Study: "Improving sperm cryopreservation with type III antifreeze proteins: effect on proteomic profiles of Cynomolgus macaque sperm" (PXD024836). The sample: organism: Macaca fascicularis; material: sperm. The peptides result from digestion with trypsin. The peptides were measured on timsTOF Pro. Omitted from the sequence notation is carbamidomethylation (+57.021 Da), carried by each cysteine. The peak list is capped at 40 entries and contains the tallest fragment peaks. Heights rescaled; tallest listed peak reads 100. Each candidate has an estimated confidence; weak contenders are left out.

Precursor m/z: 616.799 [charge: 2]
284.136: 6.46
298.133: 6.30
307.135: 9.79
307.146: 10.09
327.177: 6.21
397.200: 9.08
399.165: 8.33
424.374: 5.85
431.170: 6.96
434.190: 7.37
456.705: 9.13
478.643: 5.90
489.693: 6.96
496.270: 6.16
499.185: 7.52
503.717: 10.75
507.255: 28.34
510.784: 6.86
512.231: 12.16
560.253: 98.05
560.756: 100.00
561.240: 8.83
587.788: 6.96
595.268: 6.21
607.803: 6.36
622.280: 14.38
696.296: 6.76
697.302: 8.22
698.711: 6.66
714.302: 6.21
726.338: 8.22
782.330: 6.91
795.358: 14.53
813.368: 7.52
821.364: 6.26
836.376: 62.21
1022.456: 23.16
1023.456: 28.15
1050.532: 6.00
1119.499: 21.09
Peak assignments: int. PW at 284.136; y_2 at 307.146; int. PWD at 399.165; int. DVDT at 431.170; y_4 at 507.255; y_9²⁺ at 560.253; y_9²⁺ 13C at 560.756; parent-H2O²⁺ at 607.803; y_5 at 622.280; int. PWDVDT at 714.302; b_6 at 726.338; y_7 at 836.376; y_8 at 1022.456; y_8 13C at 1023.456; y_9 at 1119.499
Plausible peptides:
1. IPWDVDTVCK (confidence 0.99)
Mods: only the fixed ones
Calculated monoisotopic mass: 1231.5907 Da
Bond coverage: 6 of 9
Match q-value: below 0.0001